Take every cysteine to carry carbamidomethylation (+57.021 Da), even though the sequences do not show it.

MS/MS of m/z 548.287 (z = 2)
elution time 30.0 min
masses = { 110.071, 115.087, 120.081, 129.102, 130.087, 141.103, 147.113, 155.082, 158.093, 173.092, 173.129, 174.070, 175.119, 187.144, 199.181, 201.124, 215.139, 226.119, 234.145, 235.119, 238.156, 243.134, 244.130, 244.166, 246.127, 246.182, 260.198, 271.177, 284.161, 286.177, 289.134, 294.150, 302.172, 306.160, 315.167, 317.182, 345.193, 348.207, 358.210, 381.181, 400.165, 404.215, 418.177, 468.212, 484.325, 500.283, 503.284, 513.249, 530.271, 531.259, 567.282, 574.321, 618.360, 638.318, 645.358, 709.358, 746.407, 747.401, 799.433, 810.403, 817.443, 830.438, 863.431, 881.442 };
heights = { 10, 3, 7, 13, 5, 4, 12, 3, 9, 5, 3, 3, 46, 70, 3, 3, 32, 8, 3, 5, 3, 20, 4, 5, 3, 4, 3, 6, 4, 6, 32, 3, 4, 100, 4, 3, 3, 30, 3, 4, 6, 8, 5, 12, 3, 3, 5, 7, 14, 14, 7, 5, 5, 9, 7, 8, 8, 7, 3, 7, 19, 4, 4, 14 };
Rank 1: TLATAAVSSM(ox)K [firm]
Mods: oxidation on M10
Monoisotopic mass: 1094.5642 Da
Matched intensity: 41%
Bond coverage: 9 of 10
Protein match: Gamma-adducin (ADD3, Q9UEY8)
Residues: 234-244
Precursor neutral mass: 1094.559 Da
Fragment assignments: 147.113 -> y1 +K, 294.150 -> y2 +M(ox), 381.181 -> y3 +S, 468.212 -> y4 +S, 567.282 -> y5 +V, 638.318 -> y6 +A, 709.358 -> y7 +A, 810.403 -> y8 +T, 881.442 -> y9 +A, 215.139 -> b2 +TL, 286.177 -> b3 +A, 129.102 -> y1-H2O, 130.087 -> y1-NH3, 317.182 -> y3-CH4SO, 404.215 -> y4-CH4SO, 503.284 -> y5-CH4SO, 574.321 -> y6-CH4SO, 645.358 -> y7-CH4SO, 746.407 -> y8-CH4SO, 817.443 -> y9-CH4SO, 863.431 -> y9-H2O, 187.144 -> a2, 226.119 -> ATA-H2O internal, 244.130 -> ATA internal, 315.167 -> ATAA internal

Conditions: Taxon: Homo sapiens. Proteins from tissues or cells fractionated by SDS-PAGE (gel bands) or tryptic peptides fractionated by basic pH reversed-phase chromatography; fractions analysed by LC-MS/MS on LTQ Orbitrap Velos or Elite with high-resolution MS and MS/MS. The sample: clinical group: histologically normal; time: adult; material: frontal cortex; extract: basic reversed-phase peptide fractionation; method: basic reversed-phase fractionation, LTQ Orbitrap Elite; fraction: 06. The peptide ions were fragmented by HCD.